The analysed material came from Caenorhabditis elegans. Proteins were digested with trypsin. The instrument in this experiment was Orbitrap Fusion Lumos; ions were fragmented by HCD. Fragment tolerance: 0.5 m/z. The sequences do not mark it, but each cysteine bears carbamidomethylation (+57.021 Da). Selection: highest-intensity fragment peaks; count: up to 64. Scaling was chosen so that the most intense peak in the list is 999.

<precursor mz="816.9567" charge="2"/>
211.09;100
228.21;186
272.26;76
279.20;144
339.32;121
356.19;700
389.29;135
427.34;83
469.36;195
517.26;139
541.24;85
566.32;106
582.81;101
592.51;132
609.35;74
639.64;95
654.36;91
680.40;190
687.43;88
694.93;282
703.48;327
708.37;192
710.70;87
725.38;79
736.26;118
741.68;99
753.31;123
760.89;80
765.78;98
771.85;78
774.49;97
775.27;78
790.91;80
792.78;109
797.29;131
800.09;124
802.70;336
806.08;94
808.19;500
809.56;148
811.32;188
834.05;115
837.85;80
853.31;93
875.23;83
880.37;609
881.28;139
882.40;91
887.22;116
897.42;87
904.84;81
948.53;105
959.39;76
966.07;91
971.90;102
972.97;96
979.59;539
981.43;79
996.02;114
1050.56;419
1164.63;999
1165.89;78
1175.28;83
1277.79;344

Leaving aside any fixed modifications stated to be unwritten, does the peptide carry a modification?
No.

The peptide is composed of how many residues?
Residues: 14.

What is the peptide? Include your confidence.
* LNQINAVAEYKLTR (confidence 0.99)

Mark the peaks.
y3+ = 389.29; y4+ = 517.26; y5+ = 680.40; y6+ = 809.56; y7+ = 880.37; y8+ = 979.59; y9+ = 1050.56; y10+ = 1164.63; y10++ = 582.81; y11+ = 1277.79; y11++ = 639.64; y12++ = 703.48; b2+ = 228.21; b3+ = 356.19; b4+ = 469.36; b6+ = 654.36; b7+ = 753.31; b2-NH3+ = 211.09; b3-NH3+ = 339.32; b5-NH3+ = 566.32; a7+ = 725.38; precursor-H2O++ = 808.19; y7+ 13C = 881.28

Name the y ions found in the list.
y3, y4, y5, y6, y7, y8, y9, y10, y11 and y12.

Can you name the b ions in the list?
b2, b3, b4, b6 and b7.